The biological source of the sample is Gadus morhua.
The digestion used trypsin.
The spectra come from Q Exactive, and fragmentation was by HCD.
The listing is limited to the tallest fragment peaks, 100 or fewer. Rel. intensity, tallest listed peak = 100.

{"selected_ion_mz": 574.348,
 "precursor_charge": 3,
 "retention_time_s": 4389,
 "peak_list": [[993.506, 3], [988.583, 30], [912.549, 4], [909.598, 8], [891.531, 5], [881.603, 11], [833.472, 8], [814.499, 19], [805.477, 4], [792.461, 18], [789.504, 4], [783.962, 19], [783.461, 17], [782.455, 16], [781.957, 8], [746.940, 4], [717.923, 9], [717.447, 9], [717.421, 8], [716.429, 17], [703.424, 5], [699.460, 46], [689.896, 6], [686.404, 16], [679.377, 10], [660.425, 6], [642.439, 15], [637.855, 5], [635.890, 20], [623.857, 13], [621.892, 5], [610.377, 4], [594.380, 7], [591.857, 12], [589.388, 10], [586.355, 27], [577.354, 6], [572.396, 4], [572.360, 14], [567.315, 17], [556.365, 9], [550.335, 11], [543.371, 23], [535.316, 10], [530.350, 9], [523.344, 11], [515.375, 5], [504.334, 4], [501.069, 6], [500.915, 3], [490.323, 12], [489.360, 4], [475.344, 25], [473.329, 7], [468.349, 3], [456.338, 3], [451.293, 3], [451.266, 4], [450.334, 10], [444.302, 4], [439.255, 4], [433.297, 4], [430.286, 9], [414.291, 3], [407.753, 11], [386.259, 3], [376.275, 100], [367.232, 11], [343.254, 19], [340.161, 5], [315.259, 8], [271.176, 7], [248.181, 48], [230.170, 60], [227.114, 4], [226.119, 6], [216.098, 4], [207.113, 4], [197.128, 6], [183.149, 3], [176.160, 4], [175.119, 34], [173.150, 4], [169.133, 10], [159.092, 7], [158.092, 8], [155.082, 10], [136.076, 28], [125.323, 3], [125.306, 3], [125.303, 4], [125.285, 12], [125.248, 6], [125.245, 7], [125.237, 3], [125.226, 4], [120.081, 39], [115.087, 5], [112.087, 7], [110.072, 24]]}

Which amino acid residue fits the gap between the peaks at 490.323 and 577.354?
The gap comes to 87.031. The residue that fits is serine (S), residue mass 87.032.

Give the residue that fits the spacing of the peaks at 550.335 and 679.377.
The observed gap, 129.042, agrees with the residue mass of glutamate (E), 129.043.

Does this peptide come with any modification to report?
Yes, the following: a TMT 6/10/11-plex tag on the N-terminus.

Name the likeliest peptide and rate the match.
(tmt)-LFSRPVLEVYLR
ID confidence: almost certain, 99%

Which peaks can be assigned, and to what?
* 112.087 = immonium R-NH3
* 120.081 = immonium F
* 136.076 = immonium Y
* 158.092 = y1-NH3
* 175.119 = y1
* 230.170 = intact tag
* 271.176 = y2-NH3
* 315.259 = a1
* 343.254 = b1
* 367.232 = b4(2+)
* 439.255 = PVLE internal
* 451.266 = y3
* 490.323 = b2
* 550.335 = y4
* 577.354 = b3
* 586.355 = b8(2+)
* 635.890 = b9(2+)
* 679.377 = y5
* 689.896 = y11(2+)
* 716.429 = b4-NH3
* 717.421 = b10(2+)
* 717.923 = b10(2+)+i
* 792.461 = y6
* 891.531 = y7
* 912.549 = b6-NH3
* 988.583 = y8

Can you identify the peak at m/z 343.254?
The ion observed at m/z 343.254 is b1. It represents the first residue (L), charge 1+.

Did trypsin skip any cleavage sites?
It has none.

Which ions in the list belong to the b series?
b1, b2, b3, b4, b8, b9 and b10.